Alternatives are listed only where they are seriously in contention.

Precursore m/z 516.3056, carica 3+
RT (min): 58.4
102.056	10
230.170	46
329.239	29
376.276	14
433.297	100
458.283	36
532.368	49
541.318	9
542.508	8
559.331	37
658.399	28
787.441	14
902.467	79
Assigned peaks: 376.276 = y1 +K[+229.1629], 433.297 = y2 +G, 532.368 = y3 +V, 329.239 = b1 +[+229.1629]-V, 458.283 = b2 +E, 559.331 = b3 +T, 658.399 = b4 +V, 787.441 = b5 +E, 902.467 = b6 +D, 541.318 = b3-H2O, 102.056 = Imm-E, 230.170 = tag ion
Match: [+229.1629]-VETVEDLVGK[+229.1629], probability 0.99
PTMs: a TMT 6/10/11-plex tag on the N-terminus and a TMT 6/10/11-plex tag on K10
Monoisotopic mass: 1545.9020 Da
Backbone bonds with an ion: 9 of 9
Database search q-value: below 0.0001
Neutral mass: 1545.895 Da

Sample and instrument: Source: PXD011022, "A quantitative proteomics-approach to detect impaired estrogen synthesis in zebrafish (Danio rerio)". The sample was prepared from Danio rerio. Sample conditions: material: testis; time: 21 days exposure. The sample was digested using trypsin. MS used: Q Exactive.